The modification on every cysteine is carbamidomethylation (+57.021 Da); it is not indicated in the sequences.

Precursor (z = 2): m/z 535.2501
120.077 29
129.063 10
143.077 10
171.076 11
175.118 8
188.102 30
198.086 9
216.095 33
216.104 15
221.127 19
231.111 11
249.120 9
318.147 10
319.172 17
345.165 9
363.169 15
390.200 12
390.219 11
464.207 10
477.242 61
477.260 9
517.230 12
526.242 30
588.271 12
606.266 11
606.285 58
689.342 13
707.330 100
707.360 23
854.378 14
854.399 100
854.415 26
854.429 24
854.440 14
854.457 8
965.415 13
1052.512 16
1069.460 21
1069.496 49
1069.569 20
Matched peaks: y1 = 175.12; y3 = 319.17; y5 = 477.24; y6 = 606.29; y7 = 707.33; y8 = 854.40; b2 = 216.10; b3 = 363.17; b4 = 464.21; y6-H2O = 588.27; y7-H2O(2+) = 345.17; b2-H2O = 198.09; a2 = 188.10; parent-H2O(2+) = 526.24; parent = 1069.50
Suggested sequence: NTFTESAGSR
Estimated confidence: very strong
Alternative assignments: n/a
Modifications: none | Formula: C43H68N14O18 | Calculated monoisotopic mass: 1068.4836 Da | Cleavages seen: 6 of 9 | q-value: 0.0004 | Protein: Collagen alpha-1(XII) chain (Col12a1, Q60847) | Residues: 229-238 | Species: Mus musculus | Precursor neutral mass: 1068.486 Da

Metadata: The sample material stems from Mus musculus. Sample details: strain: C57BL/6J; material: periodontal ligament, mesial side (compression); treatment: orthodontic tooth movement (Ni-Ti coil spring, 25 gf); time: 14 days. Cleaved with trypsin. Instrument: TripleTOF 5600.